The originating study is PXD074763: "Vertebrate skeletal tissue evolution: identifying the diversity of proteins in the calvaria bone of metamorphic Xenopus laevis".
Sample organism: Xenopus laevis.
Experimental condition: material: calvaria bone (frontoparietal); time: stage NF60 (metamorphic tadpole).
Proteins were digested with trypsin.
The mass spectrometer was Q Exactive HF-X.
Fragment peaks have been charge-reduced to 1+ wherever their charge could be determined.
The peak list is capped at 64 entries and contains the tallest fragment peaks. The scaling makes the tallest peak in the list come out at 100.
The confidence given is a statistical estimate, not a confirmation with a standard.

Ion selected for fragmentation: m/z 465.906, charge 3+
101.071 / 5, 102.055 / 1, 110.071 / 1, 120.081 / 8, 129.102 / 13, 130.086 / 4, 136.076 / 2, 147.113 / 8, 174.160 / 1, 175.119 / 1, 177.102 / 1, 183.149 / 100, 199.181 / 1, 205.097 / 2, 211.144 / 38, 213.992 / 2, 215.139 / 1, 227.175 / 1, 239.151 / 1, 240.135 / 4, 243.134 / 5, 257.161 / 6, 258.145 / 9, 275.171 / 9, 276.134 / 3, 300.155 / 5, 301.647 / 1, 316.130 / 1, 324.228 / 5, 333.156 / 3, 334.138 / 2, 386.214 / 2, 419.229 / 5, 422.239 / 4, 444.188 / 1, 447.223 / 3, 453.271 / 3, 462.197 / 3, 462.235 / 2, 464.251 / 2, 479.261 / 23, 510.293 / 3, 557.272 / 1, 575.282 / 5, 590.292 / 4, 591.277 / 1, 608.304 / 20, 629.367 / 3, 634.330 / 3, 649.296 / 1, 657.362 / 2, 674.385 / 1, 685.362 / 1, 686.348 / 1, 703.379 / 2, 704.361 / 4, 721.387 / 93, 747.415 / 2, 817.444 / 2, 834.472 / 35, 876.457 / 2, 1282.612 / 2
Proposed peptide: LPDGHEITFPNR
How sure: firm
Next best: n/a
PTMs: none
Elemental formula: C62H94N18O19
Explained intensity: 33%
Bond coverage: 7 of 11
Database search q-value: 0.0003
Residues whose order the peaks leave open: D3-H5, T8-F9, P10-N11
Marked peaks:
101.071 / 5 ?, 102.055 / 1 imm. E, 110.071 / 1 imm. H, 120.081 / 8 imm. F, 129.102 / 13 ?, 130.086 / 4 ?, 136.076 / 2 ?, 147.113 / 8 ?, 174.160 / 1 ?, 175.119 / 1 y1, 177.102 / 1 ?, 183.149 / 100 a2, 199.181 / 1 ?, 205.097 / 2 ?, 211.144 / 38 b2, 213.992 / 2 ?, 215.139 / 1 ?, 227.175 / 1 ?, 239.151 / 1 ?, 240.135 / 4 ?, 243.134 / 5 ?, 257.161 / 6 ?, 258.145 / 9 ?, 275.171 / 9 ?, 276.134 / 3 ?, 300.155 / 5 ?, 301.647 / 1 ?, 316.130 / 1 ?, 324.228 / 5 ?, 333.156 / 3 ?, 334.138 / 2 ?, 386.214 / 2 y3, 419.229 / 5 ?, 422.239 / 4 ?, 444.188 / 1 ?, 447.223 / 3 ?, 453.271 / 3 ?, 462.197 / 3 ?, 462.235 / 2 ?, 464.251 / 2 ?, 479.261 / 23 ?, 510.293 / 3 ?, 557.272 / 1 ?, 575.282 / 5 ?, 590.292 / 4 ?, 591.277 / 1 ?, 608.304 / 20 ?, 629.367 / 3 ?, 634.330 / 3 y5, 649.296 / 1 b6, 657.362 / 2 ?, 674.385 / 1 ?, 685.362 / 1 ?, 686.348 / 1 ?, 703.379 / 2 ?, 704.361 / 4 ?, 721.387 / 93 ?, 747.415 / 2 y6, 817.444 / 2 ?, 834.472 / 35 ?, 876.457 / 2 y7, 1282.612 / 2 y11